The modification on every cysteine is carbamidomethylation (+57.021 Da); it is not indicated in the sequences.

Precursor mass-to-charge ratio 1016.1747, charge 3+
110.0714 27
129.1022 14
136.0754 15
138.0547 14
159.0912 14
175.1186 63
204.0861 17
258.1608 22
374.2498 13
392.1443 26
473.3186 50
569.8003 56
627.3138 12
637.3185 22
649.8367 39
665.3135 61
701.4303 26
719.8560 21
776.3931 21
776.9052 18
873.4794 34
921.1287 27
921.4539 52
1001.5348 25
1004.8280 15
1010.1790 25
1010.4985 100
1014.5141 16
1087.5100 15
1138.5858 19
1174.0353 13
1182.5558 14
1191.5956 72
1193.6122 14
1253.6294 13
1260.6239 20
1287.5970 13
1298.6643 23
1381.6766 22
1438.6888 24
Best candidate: WVGGQHPCFIIAEIGQN(+0.98)HQGDLDVAKR
Confidence: 98%
Elemental formula: C134H204N40O40S
Matched intensity: 69%
Bonds covered: 13 of 26
Measured neutral mass: 3045.502 Da
Fragment assignments:
110.0714 27 Imm-H
129.1022 14 ?
136.0754 15 ?
138.0547 14 ?
159.0912 14 Imm-W
175.1186 63 y1+
204.0861 17 ?
258.1608 22 a2+
374.2498 13 y3+
392.1443 26 ?
473.3186 50 y4+
569.8003 56 y10++
627.3138 12 y11++
637.3185 22 a6+
649.8367 39 ?
665.3135 61 b6+
701.4303 26 y6+
719.8560 21 y13++
776.3931 21 y14++
776.9052 18 ?
873.4794 34 y8+
921.1287 27 ?
921.4539 52 ?
1001.5348 25 y9+
1004.8280 15 ?
1010.1790 25 ?
1010.4985 100 parent-NH3+++
1014.5141 16 ?
1087.5100 15 b19++
1138.5858 19 y10+
1174.0353 13 ?
1182.5558 14 b10+
1191.5956 72 y21++
1193.6122 14 ?
1253.6294 13 y11+
1260.6239 20 ?
1287.5970 13 b23++
1298.6643 23 ?
1381.6766 22 y12+
1438.6888 24 y13+

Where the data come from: The sample was prepared from Homo sapiens. Sample conditions: material: prostate tissue (FFPE radical prostatectomy); extract: whole cell protein extract, SAX fractionated; method: Super-SILAC spike-in reference, Q Exactive. Protein digestion was performed with trypsin. Fragment ions were generated by HCD.